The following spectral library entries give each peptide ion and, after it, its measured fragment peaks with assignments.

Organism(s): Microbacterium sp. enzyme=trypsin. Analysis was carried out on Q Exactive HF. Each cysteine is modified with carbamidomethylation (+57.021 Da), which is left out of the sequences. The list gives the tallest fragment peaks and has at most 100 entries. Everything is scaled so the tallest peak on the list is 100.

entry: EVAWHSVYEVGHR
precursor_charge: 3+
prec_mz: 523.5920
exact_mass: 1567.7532
peak_mz: [1083.495, 954.440, 946.478, 859.446, 791.385, 773.373, 760.371, 692.312, 674.305, 605.281, 597.312, 579.300, 577.285, 542.268, 533.266, 482.259, 468.268, 395.182, 369.198, 324.144, 312.176, 293.112, 229.118, 225.098, 211.107, 207.087, 201.123, 195.087, 183.113, 175.119, 159.092, 157.133, 156.102, 138.091, 136.076, 125.734, 110.071]
RelativeIntensity: [24, 10, 46, 10, 32, 30, 40, 27, 11, 9, 40, 9, 8, 13, 12, 7, 83, 8, 100, 13, 9, 8, 9, 8, 9, 6, 79, 9, 75, 50, 19, 10, 9, 9, 92, 6, 51]
annotation: ["b9-H2O", "b8-H2O", "y8", "y7", "b7-H2O", null, "y6", "b6-H2O", null, "b5-H2O", "y5", "y5-H2O", null, "y9^2", "y9-H2O^2", null, "y4", "internal AWH", "y3", "internal WH", "y2", "internal YE", "b2", "internal HS", "b2-H2O", "internal HS-H2O", "a2", "internal GH", null, "y1", "imm. W", null, null, null, "imm. Y", null, "imm. H"]
Confidence in the match: almost certain